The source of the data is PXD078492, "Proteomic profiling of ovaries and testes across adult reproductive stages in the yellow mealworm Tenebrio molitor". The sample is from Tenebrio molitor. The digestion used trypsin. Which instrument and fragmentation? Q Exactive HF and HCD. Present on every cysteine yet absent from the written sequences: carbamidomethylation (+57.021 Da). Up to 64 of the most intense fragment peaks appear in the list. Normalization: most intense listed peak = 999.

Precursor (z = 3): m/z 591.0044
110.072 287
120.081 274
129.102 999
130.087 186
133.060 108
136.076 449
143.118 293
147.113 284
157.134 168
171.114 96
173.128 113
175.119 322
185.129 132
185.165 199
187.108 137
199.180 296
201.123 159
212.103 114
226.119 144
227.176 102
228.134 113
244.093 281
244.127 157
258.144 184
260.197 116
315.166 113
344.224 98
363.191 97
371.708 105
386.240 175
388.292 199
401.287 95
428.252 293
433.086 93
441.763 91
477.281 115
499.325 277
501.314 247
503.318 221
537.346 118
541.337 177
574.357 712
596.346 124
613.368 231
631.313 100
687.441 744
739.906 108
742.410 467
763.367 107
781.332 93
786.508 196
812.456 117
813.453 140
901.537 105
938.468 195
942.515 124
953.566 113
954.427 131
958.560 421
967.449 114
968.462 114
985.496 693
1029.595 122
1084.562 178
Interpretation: KSGLINEAGDVLADKIK
Assignment confidence: 99%
Runners-up: none found
Modifications: none
Matched intensity: 66%
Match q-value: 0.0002
Protein match: 13 kDa hemolymph protein c (Q7YWD0)
Protein positions: 65-81
Protein's organism: Tenebrio molitor
Measured neutral mass: 1769.991 Da
Fragment matches:
110.072 287 ?
120.081 274 ?
129.102 999 y1-H2O
130.087 186 y1-NH3
133.060 108 ?
136.076 449 ?
143.118 293 GL-CO internal
147.113 284 y1
157.134 168 LA-CO internal
171.114 96 GL internal
173.128 113 ?
175.119 322 ?
185.129 132 LA internal
185.165 199 ?
187.108 137 ?
199.180 296 LI-CO internal
201.123 159 ?
212.103 114 ?
226.119 144 ?
227.176 102 LI internal
228.134 113 IN internal
244.093 281 NE internal
244.127 157 ?
258.144 184 SGL internal
260.197 116 y2
315.166 113 ADK internal
344.224 98 y6(2+)
363.191 97 ?
371.708 105 b7(2+)
386.240 175 b4
388.292 199 y3
401.287 95 ?
428.252 293 LADK internal
433.086 93 ?
441.763 91 ?
477.281 115 ?
499.325 277 b5
501.314 247 ?
503.318 221 y4
537.346 118 ?
541.337 177 ?
574.357 712 y5
596.346 124 b6-NH3
613.368 231 b6
631.313 100 ?
687.441 744 y6
739.906 108 ?
742.410 467 b7
763.367 107 ?
781.332 93 ?
786.508 196 y7
812.456 117 ?
813.453 140 b8
901.537 105 y8
938.468 195 ?
942.515 124 ?
953.566 113 ?
954.427 131 ?
958.560 421 y9
967.449 114 ?
968.462 114 b10-NH3
985.496 693 b10
1029.595 122 y10
1084.562 178 b11